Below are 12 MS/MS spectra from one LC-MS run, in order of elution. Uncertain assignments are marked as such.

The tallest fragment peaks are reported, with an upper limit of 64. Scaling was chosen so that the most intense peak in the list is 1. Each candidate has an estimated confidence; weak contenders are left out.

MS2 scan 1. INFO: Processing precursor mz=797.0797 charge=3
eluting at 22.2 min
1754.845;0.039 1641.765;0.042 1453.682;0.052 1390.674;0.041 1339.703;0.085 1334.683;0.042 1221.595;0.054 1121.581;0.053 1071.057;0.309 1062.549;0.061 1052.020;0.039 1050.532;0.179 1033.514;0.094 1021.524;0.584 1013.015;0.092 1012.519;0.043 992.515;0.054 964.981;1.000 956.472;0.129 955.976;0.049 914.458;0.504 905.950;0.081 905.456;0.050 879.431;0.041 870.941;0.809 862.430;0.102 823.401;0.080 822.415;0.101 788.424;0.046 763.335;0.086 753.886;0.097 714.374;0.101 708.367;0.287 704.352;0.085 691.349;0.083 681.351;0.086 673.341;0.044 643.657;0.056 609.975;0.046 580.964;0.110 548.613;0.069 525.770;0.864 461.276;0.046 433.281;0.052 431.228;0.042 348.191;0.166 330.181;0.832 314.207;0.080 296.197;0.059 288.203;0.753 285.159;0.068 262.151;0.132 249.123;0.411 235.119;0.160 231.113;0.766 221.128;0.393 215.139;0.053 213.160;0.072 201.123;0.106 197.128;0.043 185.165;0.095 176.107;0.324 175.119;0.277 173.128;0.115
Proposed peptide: FTVLTSPHVNKDARDQYEIR 0.99
Modifications: none
Error: -0.6 ppm
Share of listed intensity explained: 88%
Bond coverage: 15 of 19
Peak labels:
y1: 175.119
y2: 288.203
y5: 708.367
y6: 823.401
y8: 1050.532
y8(2+): 525.770
y11(2+): 704.352
y12(2+): 753.886
y13(2+): 822.415
y14(2+): 870.941
y15(2+): 914.458
y16(2+): 964.981
y17(2+): 1021.524
y17(3+): 681.351
y18(2+): 1071.057
y18(3+): 714.374
y19(2+): 1121.581
b2: 249.123
b3: 348.191
b4: 461.276
b12: 1339.703
b16(2+): 905.456
y8-NH3: 1033.514
y11-NH3: 1390.674
y14-NH3(2+): 862.430
y15-NH3(2+): 905.950
y16-H2O(2+): 955.976
y16-NH3(2+): 956.472
y17-H2O(2+): 1012.519
y17-NH3(2+): 1013.015
y18-NH3(2+): 1062.549
b2-H2O: 231.113
b3-H2O: 330.181
a2: 221.128
a4: 433.281
internal TV-CO: 173.128
internal VL-CO: 185.165
internal LT-H2O: 197.128
internal TV: 201.123
internal VL: 213.160
internal LT: 215.139
internal PH: 235.119
internal TVL-H2O: 296.197
internal TVL: 314.207
internal PHVNKD: 691.349

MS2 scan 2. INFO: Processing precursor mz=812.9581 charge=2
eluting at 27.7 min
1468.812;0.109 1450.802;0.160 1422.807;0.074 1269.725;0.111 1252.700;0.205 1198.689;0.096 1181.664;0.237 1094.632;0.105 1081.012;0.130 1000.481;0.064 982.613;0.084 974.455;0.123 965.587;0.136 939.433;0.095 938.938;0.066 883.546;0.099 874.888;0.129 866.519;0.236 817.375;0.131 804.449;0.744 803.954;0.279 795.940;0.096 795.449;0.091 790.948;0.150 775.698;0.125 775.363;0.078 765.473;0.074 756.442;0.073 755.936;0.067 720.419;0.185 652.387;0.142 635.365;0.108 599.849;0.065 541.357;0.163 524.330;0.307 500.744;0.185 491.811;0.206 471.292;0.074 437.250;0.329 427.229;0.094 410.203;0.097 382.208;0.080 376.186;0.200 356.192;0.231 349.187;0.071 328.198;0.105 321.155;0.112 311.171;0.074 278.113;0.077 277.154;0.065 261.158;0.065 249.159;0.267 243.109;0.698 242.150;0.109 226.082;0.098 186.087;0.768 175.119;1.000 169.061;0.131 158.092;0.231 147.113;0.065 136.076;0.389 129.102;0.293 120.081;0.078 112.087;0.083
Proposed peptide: NAGLASEVTLQPLRR 0.99
Modifications: none
Error: -2.5 ppm
Share of listed intensity explained: 67%
Bond coverage: 9 of 14
Peak labels:
y1: 175.119
y4: 541.357
y7: 883.546
y8: 982.613
y8(2+): 491.811
y10: 1198.689
y10(2+): 599.849
y11: 1269.725
y11(2+): 635.365
y13(2+): 720.419
y14(2+): 755.936
b2: 186.087
b3: 243.109
b4: 356.192
b5: 427.229
b14: 1450.802
y4-NH3: 524.330
y5-NH3: 652.387
y6-NH3: 765.473
y7-NH3: 866.519
y8-NH3: 965.587
y9-NH3: 1094.632
y10-NH3: 1181.664
y11-NH3: 1252.700
y13-NH3: 1422.807
b2-NH3: 169.061
b3-NH3: 226.082
b5-NH3: 410.203
a2: 158.092
a4: 328.198
precursor-H2O(2+): 803.954
precursor-NH3(2+): 804.449
internal LQ: 242.150
immonium R-NH3: 112.087
y14(2+) isotope: 756.442

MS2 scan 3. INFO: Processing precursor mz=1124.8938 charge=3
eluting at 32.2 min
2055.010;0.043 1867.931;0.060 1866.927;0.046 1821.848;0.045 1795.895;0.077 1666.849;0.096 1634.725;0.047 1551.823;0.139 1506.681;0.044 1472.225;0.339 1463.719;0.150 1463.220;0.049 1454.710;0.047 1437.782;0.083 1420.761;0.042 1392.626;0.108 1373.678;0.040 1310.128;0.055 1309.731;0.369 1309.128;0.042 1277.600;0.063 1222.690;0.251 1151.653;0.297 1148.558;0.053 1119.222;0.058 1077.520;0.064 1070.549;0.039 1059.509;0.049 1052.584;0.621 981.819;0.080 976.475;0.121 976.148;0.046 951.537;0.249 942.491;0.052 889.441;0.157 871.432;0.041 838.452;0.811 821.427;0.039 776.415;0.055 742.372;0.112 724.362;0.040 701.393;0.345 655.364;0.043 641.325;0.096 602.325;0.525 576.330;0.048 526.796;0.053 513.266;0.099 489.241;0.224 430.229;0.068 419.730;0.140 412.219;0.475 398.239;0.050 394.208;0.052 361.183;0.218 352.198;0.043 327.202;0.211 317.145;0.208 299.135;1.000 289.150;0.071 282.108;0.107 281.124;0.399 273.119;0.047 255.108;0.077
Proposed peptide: NTTIPTKADQTFSTAEDNQSAVTIHVLQGER 0.99
Modifications: none
Error: +0.1 ppm
Share of listed intensity explained: 83%
Bond coverage: 21 of 30
Peak labels:
y3: 361.183
y4: 489.241
y5: 602.325
y6: 701.393
y7: 838.452
y7(2+): 419.730
y8: 951.537
y9: 1052.584
y9(2+): 526.796
y10: 1151.653
y10(2+): 576.330
y11: 1222.690
y12: 1309.731
y12(2+): 655.364
y13: 1437.782
y14: 1551.823
y14(2+): 776.415
y15: 1666.849
y16: 1795.895
y17: 1866.927
y19: 2055.010
y24(2+): 1309.128
y27(2+): 1472.225
b3: 317.145
b4: 430.229
b9: 942.491
b10: 1070.549
b17: 1821.848
y7-NH3: 821.427
y13-NH3: 1420.761
y16-H2O(2+): 889.441
y27-H2O(2+): 1463.220
y27-NH3(2+): 1463.719
b3-H2O: 299.135
b4-H2O: 412.219
a3: 289.150
precursor-NH3(3+): 1119.222
internal PTK: 327.202
internal TIH: 352.198
internal PTKA: 398.239
internal PTKAD: 513.266
internal PTKADQ: 641.325
y17 isotope: 1867.931

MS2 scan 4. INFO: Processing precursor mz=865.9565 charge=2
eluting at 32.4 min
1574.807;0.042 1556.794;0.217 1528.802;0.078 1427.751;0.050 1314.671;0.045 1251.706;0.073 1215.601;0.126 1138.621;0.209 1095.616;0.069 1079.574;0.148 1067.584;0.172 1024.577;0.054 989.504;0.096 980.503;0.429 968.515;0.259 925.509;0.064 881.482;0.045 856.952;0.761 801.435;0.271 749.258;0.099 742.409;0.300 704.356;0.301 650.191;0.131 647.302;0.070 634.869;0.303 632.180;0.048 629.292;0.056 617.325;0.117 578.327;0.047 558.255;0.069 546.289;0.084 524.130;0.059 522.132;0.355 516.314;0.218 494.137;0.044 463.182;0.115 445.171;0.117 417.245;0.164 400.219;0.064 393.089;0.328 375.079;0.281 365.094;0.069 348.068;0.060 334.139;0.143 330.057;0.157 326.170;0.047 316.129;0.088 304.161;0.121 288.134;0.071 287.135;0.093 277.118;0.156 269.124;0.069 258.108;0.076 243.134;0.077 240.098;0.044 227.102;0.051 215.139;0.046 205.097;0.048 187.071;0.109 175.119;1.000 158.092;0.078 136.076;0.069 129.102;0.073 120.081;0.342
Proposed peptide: EGFELAVSRPEVIER 0.99
Modifications: none
Error: -0.8 ppm
Share of listed intensity explained: 65%
Bond coverage: 11 of 14
Peak labels:
y1: 175.119
y2: 304.161
y3: 417.245
y4: 516.314
y6: 742.409
y10(2+): 578.327
y11(2+): 634.869
y14(2+): 801.435
b2: 187.071
b3: 334.139
b4: 463.182
b6: 647.302
b9: 989.504
b11: 1215.601
b12: 1314.671
b13: 1427.751
b14: 1556.794
y1-NH3: 158.092
y2-NH3: 287.135
y3-NH3: 400.219
y7-NH3: 881.482
y8-NH3: 968.515
y9-NH3: 1067.584
y10-NH3: 1138.621
y11-NH3: 1251.706
b3-H2O: 316.129
b4-H2O: 445.171
b5-H2O: 558.255
b6-H2O: 629.292
a14: 1528.802
precursor-H2O(2+): 856.952
internal GF: 205.097
internal EL-CO: 215.139
internal PE: 227.102
internal EL: 243.134
internal FE: 277.118
internal PEV: 326.170
immonium F: 120.081

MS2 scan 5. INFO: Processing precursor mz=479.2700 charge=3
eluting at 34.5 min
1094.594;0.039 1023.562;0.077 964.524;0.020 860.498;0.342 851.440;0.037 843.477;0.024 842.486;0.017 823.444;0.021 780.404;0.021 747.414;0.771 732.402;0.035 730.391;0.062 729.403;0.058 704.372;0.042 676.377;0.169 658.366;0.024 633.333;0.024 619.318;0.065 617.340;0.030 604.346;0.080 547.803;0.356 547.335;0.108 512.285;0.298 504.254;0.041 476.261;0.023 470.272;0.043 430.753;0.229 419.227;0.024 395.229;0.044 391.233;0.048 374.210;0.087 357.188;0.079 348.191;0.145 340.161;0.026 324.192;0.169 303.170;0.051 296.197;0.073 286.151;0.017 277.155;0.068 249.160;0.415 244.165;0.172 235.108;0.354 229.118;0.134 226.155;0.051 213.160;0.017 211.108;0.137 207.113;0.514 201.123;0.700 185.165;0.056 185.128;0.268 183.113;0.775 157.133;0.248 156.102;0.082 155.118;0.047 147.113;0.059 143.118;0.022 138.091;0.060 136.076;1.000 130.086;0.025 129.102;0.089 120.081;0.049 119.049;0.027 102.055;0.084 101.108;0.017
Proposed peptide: EVIAYIAERFPK 0.99
Modifications: none
Error: +0.7 ppm
Share of listed intensity explained: 84%
Bond coverage: 10 of 11
Peak labels:
y1: 147.113
y2: 244.165
y3: 391.233
y4: 547.335
y5: 676.377
y6: 747.414
y6(2+): 374.210
y7: 860.498
y7(2+): 430.753
y8: 1023.562
y8(2+): 512.285
y9: 1094.594
y9(2+): 547.803
y10(2+): 604.346
b2: 229.118
y1-H2O: 129.102
y1-NH3: 130.086
y2-H2O: 226.155
y5-H2O: 658.366
y6-H2O: 729.403
y6-NH3: 730.391
y7-H2O: 842.486
y7-NH3: 843.477
b2-H2O: 211.108
b3-H2O: 324.192
b4-H2O: 395.229
a1: 102.055
a2: 201.123
internal IA-CO: 157.133
internal IA: 185.128
internal VI-CO: 185.165
internal AY-CO: 207.113
internal VI: 213.160
internal AY: 235.108
internal YI-CO: 249.160
internal YI: 277.155
internal ER: 286.151
internal IAY: 348.191
internal AER: 357.188
internal AYIA: 419.227
internal IAER: 470.272
internal AERF: 504.254
immonium K: 101.108
immonium F: 120.081
immonium Y: 136.076

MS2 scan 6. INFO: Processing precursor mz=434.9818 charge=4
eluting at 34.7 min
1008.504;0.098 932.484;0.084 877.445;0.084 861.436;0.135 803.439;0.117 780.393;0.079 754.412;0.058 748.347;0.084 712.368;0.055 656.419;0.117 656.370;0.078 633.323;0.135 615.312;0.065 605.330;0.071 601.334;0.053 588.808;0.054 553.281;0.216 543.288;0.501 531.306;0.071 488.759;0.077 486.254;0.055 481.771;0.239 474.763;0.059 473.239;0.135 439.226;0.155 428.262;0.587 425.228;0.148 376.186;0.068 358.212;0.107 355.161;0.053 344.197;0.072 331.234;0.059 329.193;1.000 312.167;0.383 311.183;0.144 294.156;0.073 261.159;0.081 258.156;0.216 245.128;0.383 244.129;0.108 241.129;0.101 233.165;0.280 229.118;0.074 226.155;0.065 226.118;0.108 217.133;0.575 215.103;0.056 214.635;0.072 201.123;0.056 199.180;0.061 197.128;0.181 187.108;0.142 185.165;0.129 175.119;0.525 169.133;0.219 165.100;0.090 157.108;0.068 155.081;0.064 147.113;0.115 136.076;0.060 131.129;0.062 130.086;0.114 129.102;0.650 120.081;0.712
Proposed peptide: KESITTTVTVSGNGNTK 0.60
Peak labels:
y1: 147.113
y9: 877.445
y9(2+): 439.226
y10(2+): 488.759
y1-H2O: 129.102
y1-NH3: 130.086
y3-H2O: 344.197

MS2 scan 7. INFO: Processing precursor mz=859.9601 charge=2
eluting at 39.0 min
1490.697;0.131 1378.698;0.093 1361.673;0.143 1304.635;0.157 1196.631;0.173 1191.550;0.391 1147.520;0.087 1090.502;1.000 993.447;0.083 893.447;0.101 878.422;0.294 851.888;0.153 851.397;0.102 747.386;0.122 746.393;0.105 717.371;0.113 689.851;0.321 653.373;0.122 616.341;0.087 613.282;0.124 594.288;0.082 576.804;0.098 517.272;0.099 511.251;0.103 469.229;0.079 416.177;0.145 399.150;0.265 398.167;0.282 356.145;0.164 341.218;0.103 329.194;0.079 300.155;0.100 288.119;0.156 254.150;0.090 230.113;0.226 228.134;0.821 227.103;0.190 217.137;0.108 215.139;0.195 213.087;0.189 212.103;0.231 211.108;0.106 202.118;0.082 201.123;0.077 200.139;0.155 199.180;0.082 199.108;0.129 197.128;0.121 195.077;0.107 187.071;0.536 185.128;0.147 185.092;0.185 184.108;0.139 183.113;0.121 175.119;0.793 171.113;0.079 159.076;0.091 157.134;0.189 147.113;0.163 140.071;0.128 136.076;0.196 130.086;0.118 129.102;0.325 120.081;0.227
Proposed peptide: INLPEEISESIYRR 0.90
Modifications: none
Error: +3.3 ppm
Share of listed intensity explained: 27%
Bond coverage: 4 of 13
Peak labels:
y1: 175.119
y9(2+): 576.804
y11: 1378.698
y11(2+): 689.851
y12(2+): 746.393
b2: 228.134
b3: 341.218
y7-NH3: 893.447
y11-NH3: 1361.673
b2-NH3: 211.108
a2: 200.139
internal PEE: 356.145
internal LPEE: 469.229
immonium Y: 136.076

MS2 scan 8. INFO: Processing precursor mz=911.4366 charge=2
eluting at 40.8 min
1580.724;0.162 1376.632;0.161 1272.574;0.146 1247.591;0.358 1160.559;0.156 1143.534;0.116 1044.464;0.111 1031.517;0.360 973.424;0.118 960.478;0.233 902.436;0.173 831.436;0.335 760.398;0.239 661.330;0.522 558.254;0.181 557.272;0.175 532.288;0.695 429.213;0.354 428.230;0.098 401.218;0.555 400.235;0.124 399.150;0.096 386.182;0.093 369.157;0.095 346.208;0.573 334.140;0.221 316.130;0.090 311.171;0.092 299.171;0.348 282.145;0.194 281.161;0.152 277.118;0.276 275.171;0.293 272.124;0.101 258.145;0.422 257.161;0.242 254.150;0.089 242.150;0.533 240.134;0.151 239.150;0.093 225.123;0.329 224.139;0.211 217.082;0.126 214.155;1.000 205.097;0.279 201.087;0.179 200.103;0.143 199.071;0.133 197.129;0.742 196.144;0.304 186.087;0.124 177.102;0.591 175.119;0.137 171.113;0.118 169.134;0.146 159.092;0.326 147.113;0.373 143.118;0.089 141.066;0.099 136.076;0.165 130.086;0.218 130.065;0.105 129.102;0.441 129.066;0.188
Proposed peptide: QLGFESEAEAVEWAQK 0.99
Modifications: none
Error: +0.3 ppm
Share of listed intensity explained: 79%
Bond coverage: 14 of 15
Peak labels:
y1: 147.113
y2: 275.171
y3: 346.208
y4: 532.288
y5: 661.330
y6: 760.398
y7: 831.436
y8: 960.478
y9: 1031.517
y10: 1160.559
y11: 1247.591
y12: 1376.632
y14: 1580.724
b2: 242.150
b3: 299.171
y1-H2O: 129.102
y1-NH3: 130.086
y2-H2O: 257.161
y2-NH3: 258.145
b2-H2O: 224.139
b2-NH3: 225.123
b3-H2O: 281.161
b3-NH3: 282.145
b4-H2O: 428.230
b4-NH3: 429.213
b5-H2O: 557.272
b5-NH3: 558.254
b9-H2O: 973.424
b10-H2O: 1044.464
b11-H2O: 1143.534
b12-H2O: 1272.574
a2: 214.155
precursor-H2O(2+): 902.436
internal LG-CO: 143.118
internal LG: 171.113
internal GF-CO: 177.102
internal ES-H2O: 199.071
internal AQ: 200.103
internal EA: 201.087
internal GF: 205.097
internal ES: 217.082
internal AEA: 272.124
internal FE: 277.118
internal EW: 316.130
internal GFE: 334.140
internal WAQ: 386.182
immonium W: 159.092

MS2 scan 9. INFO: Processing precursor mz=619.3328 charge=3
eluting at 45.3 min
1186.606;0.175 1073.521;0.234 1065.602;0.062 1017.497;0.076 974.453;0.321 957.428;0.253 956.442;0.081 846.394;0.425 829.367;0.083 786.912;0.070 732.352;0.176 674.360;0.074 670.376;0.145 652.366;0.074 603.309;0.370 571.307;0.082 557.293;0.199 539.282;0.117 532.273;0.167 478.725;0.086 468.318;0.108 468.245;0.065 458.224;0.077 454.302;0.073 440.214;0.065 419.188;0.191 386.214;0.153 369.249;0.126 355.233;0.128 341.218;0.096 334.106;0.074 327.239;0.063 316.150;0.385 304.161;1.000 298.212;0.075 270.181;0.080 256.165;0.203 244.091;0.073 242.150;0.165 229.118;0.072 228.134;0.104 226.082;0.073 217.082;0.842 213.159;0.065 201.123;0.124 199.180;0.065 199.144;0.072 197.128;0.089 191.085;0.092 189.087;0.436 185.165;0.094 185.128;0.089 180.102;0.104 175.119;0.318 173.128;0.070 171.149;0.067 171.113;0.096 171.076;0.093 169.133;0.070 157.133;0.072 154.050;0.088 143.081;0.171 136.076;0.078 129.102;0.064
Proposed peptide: SEVVAALLVQNEALDER 0.99
Modifications: none
Error: +4.2 ppm
Share of listed intensity explained: 83%
Bond coverage: 13 of 16
Peak labels:
y1: 175.119
y2: 304.161
y3: 419.188
y4: 532.273
y5: 603.309
y6: 732.352
y7: 846.394
y8: 974.453
y9: 1073.521
y10: 1186.606
b2: 217.082
b3: 316.150
b6: 557.293
b7: 670.376
y7-NH3: 829.367
y8-H2O: 956.442
y8-NH3: 957.428
y8-H2O(2+): 478.725
b5-H2O: 468.245
b6-H2O: 539.282
b7-H2O: 652.366
a2: 189.087
internal AA: 143.081
internal AL-CO: 157.133
internal VA: 171.113
internal VV-CO: 171.149
internal AL: 185.128
internal LV-CO: 185.165
internal VV: 199.144
internal EV-CO: 201.123
internal LV: 213.159
internal NE-H2O: 226.082
internal VQ: 228.134
internal EV: 229.118
internal VAA: 242.150
internal NE: 244.091
internal AAL: 256.165
internal VVA: 270.181
internal ALL: 298.212
internal LVQ: 341.218
internal VAAL: 355.233
internal AALL: 369.249
internal LLVQ: 454.302

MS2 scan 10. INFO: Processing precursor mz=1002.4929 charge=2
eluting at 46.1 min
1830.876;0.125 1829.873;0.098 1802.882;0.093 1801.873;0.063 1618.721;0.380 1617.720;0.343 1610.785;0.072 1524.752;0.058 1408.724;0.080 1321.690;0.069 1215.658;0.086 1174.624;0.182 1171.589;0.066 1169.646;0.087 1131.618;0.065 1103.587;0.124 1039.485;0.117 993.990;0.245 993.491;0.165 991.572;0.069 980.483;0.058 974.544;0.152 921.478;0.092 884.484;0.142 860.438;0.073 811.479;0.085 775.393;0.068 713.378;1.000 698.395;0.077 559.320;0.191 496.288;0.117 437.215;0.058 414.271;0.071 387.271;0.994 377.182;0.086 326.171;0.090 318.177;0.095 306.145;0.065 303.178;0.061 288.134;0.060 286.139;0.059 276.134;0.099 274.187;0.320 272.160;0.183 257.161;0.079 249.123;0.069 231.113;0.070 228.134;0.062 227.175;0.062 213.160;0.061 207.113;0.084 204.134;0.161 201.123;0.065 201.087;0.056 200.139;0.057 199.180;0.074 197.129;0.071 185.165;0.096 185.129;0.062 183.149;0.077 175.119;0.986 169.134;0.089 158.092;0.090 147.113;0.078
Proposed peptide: AGFTSDSFAEYLRGDLVR 0.90
Modifications: none
Error: -1.8 ppm
Share of listed intensity explained: 73%
Bond coverage: 8 of 17
Peak labels:
y1: 175.119
y2: 274.187
y3: 387.271
y5: 559.320
y8: 991.572
y12(2+): 713.378
b3: 276.134
b4: 377.182
b15: 1617.720
b17: 1829.873
y1-NH3: 158.092
y2-NH3: 257.161
y6-NH3: 698.395
y7-NH3: 811.479
y8-NH3: 974.544
y9-NH3: 1103.587
y10-NH3: 1174.624
y11-NH3: 1321.690
y12-NH3: 1408.724
y14-NH3: 1610.785
a17: 1801.873
precursor-H2O(2+): 993.491
precursor-NH3(2+): 993.990
internal LV-CO: 185.165
internal AE: 201.087
internal LV: 213.160
internal FT-H2O: 231.113
internal FT: 249.123
internal GDL: 286.139
internal GFT-H2O: 288.134
internal GFT: 306.145
b15 isotope: 1618.721
a17 isotope: 1802.882
b17 isotope: 1830.876

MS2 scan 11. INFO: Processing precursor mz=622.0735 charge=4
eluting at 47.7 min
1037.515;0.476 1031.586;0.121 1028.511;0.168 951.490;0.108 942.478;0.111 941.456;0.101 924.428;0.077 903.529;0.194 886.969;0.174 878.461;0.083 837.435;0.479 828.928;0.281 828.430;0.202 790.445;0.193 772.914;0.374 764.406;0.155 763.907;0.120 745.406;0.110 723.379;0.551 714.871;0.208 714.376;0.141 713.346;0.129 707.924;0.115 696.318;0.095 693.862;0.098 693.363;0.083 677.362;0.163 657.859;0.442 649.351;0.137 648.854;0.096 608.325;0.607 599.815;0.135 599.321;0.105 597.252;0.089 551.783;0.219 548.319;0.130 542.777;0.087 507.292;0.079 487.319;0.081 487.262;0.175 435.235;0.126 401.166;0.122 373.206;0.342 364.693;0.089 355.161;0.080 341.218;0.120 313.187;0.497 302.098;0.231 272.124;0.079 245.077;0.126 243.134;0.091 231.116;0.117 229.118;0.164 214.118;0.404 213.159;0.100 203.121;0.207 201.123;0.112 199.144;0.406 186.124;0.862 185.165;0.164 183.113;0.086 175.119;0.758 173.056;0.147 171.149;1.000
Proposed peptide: VVNVGDEVEVMVLEIDEERRR 0.99
Modifications: none
Error: +0.3 ppm
Share of listed intensity explained: 86%
Bond coverage: 15 of 20
Peak labels:
y1: 175.119
y3: 487.319
y5: 745.406
y5(2+): 373.206
y7(2+): 487.262
y8(2+): 551.783
y9(2+): 608.325
y10(2+): 657.859
y11(2+): 723.379
y12(2+): 772.914
y13(2+): 837.435
y14(2+): 886.969
y15(2+): 951.490
y17(2+): 1037.515
b2: 199.144
b3: 313.187
b7: 713.346
b9: 941.456
y5-NH3(2+): 364.693
y8-H2O(2+): 542.777
y9-H2O(2+): 599.321
y9-NH3(2+): 599.815
y10-H2O(2+): 648.854
y10-NH3(2+): 649.351
y11-H2O(2+): 714.376
y11-NH3(2+): 714.871
y12-H2O(2+): 763.907
y12-NH3(2+): 764.406
y13-H2O(2+): 828.430
y13-NH3(2+): 828.928
y14-NH3(2+): 878.461
y15-H2O(2+): 942.478
y17-H2O(2+): 1028.511
b7-NH3: 696.318
b9-NH3: 924.428
a2: 171.149
internal GD: 173.056
internal VN-CO: 186.124
internal EV-CO: 201.123
internal VM-CO: 203.121
internal VN: 214.118
internal EV: 229.118
internal VM: 231.116
internal LE: 243.134
internal DE: 245.077
internal VGD: 272.124
internal GDE: 302.098
internal VGDE: 401.166
Probable second peptide in the scan: VLQLLELPYR (2+), giving b2 213.159, b3 341.218, y3 435.235, y4 548.319, y5 677.362, y6 790.445, y7 903.529, y8 1031.586

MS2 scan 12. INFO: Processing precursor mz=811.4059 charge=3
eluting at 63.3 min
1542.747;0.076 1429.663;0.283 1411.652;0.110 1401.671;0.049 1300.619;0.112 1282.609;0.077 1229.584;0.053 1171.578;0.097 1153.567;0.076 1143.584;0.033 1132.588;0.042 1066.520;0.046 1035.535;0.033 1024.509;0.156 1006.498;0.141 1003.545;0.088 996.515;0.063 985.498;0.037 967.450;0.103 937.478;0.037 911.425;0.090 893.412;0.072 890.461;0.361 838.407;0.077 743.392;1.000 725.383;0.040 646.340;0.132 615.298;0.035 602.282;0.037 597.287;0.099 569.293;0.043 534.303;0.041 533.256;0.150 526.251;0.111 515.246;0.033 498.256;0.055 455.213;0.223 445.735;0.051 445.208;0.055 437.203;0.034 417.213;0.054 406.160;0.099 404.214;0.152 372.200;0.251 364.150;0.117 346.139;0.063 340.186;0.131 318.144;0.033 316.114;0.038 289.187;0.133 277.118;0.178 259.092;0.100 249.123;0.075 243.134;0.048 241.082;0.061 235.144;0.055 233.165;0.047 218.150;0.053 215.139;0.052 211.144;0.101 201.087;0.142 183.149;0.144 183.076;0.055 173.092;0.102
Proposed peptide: EAYVYREIFEELFPLEDAAK 0.99
Modifications: none
Error: +0.5 ppm
Share of listed intensity explained: 88%
Bond coverage: 15 of 19
Peak labels:
y2: 218.150
y3: 289.187
y4: 404.214
y5: 533.256
y6: 646.340
y7: 743.392
y7(2+): 372.200
y8: 890.461
y8(2+): 445.735
y9: 1003.545
y10: 1132.588
y16(2+): 985.498
b2: 201.087
b3: 364.150
b7: 911.425
b8: 1024.509
b9: 1171.578
b10: 1300.619
b11: 1429.663
b12: 1542.747
y5-H2O: 515.246
y7-H2O: 725.383
b2-H2O: 183.076
b3-H2O: 346.139
b4-H2O: 445.208
b7-H2O: 893.412
b8-H2O: 1006.498
b9-H2O: 1153.567
b10-H2O: 1282.609
b11-H2O: 1411.652
a2: 173.092
a8: 996.515
a9: 1143.584
a11: 1401.671
internal PL-CO: 183.149
internal PL: 211.144
internal EI-CO: 215.139
internal EE-H2O: 241.082
internal EI: 243.134
internal FE-CO: 249.123
internal EE: 259.092
internal FE: 277.118
internal EDA: 316.114
internal PLE: 340.186
internal FEE: 406.160
internal PLED: 455.213
internal PLEDA: 526.251
internal PLEDAA: 597.287

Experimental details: The sample was sourced from Aliivibrio salmonicida LFI1238. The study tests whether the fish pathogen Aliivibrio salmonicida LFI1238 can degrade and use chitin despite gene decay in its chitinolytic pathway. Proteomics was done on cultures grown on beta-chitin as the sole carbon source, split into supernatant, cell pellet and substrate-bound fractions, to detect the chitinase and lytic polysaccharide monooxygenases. The sample: strain: LFI1238; medium: minimal medium with 1% beta-chitin as sole carbon source; time: mid-exponential phase. The protease here was trypsin. Spectra from Q Exactive, fragmentation method HCD.